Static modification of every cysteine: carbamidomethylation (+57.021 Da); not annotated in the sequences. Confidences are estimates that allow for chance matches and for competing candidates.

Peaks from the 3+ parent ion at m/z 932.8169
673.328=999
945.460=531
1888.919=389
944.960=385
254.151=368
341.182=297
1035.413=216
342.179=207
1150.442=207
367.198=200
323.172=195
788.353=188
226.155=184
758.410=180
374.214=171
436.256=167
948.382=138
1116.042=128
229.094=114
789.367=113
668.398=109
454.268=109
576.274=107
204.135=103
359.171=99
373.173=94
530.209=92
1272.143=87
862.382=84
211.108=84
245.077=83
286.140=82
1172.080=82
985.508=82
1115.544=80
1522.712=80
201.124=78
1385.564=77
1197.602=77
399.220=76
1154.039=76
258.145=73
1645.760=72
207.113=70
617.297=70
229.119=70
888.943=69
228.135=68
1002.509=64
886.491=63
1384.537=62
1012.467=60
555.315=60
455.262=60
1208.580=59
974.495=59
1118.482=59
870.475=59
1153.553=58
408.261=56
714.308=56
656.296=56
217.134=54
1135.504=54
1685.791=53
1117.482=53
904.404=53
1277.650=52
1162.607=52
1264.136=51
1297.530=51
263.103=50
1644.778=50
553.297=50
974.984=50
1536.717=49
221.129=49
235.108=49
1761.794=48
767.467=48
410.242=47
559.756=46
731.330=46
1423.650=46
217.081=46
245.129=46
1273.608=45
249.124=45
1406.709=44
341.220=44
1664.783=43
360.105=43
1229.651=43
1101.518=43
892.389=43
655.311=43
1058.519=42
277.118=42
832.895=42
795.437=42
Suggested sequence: (+26)-VQSLLNNIPFSSQEIDRFESVYGK
Confidence: high, 85%
Other contenders: another sequence or form, very low, 15%
Modifications: an acetaldehyde adduct on the N-terminus
Share of listed intensity explained: 38%
Order not fixed by the main ion series: V1-Q2, P9-F10, S11-D16, R17-E19, S20-V21, G23-K24
Peak assignments:
  204.135 y2
  367.198 y3
  553.297 y5
  985.508 y8
  1644.778 y14
  1888.919 y16
  944.960 y16^2
  1058.519 y18^2
  1115.544 y19^2
  1172.080 y20^2
  1272.143 y22^2
  254.151 b2
  341.182 b3
  454.268 b4
  795.437 b7
  323.172 b3-18
  436.256 b4-18
  226.155 a2
  341.220 internal LLN
  342.179 internal LNN
  455.262 internal LLNN
  945.460 y16^2+i
  1116.042 y19^2+i

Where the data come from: Cleaved with trypsin. Fragmentation type: HCD.